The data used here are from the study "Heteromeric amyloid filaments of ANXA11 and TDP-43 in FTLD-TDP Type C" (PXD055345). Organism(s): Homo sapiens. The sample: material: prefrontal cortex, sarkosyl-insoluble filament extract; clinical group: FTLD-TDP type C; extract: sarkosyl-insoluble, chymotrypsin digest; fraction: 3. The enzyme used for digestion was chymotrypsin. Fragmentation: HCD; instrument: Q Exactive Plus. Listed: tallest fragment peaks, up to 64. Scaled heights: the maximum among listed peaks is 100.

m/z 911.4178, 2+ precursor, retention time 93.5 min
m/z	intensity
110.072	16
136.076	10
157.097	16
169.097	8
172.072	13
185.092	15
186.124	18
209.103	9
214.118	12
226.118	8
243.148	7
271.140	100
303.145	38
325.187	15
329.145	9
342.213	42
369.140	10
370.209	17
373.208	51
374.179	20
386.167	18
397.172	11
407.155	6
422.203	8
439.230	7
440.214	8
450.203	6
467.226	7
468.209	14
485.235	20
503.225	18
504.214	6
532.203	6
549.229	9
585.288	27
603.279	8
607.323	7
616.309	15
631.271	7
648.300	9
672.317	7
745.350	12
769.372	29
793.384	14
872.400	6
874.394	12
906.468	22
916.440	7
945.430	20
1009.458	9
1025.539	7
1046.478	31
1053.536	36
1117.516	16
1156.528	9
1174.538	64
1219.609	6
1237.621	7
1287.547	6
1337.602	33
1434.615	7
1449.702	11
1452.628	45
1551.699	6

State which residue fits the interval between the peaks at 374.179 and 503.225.
With a residue mass of 129.043, glutamate (E) matches the gap of 129.046.

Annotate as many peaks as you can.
[(110.072, "H immonium"), (136.076, "Y immonium"), (157.097, "b2"), (172.072, "int. GN"), (186.124, "int. NV-CO"), (209.103, "int. AH"), (214.118, "int. NV"), (243.148, "a3"), (271.140, "b3"), (303.145, "y2"), (329.145, "int. NVD"), (342.213, "a4"), (370.209, "b4"), (374.179, "y3"), (386.167, "int. GNVD"), (407.155, "int. DYGA"), (467.226, "b5-H2O"), (468.209, "b5-NH3"), (485.235, "b5"), (503.225, "y4"), (616.309, "y5"), (631.271, "b6-NH3"), (648.300, "b6"), (745.350, "y6"), (874.394, "y7"), (945.430, "y8"), (1046.478, "y9"), (1117.516, "y10"), (1156.528, "y11-H2O"), (1174.538, "y11"), (1337.602, "y12"), (1434.615, "y13-H2O"), (1452.628, "y13"), (1551.699, "y14")]

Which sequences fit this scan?
VGNVDYGATAEELEAHF
Certainty: very high, 99%
Looks chimeric with: LLDHQGELFPSPDPSGL (2+, m/z 911.45): y4 373.208, y6 585.288, b5 607.323, y7 672.317, y8 769.372, b7 793.384, b8 906.468, y9 916.440, b9 1053.536, b11 1237.621, b13 1449.702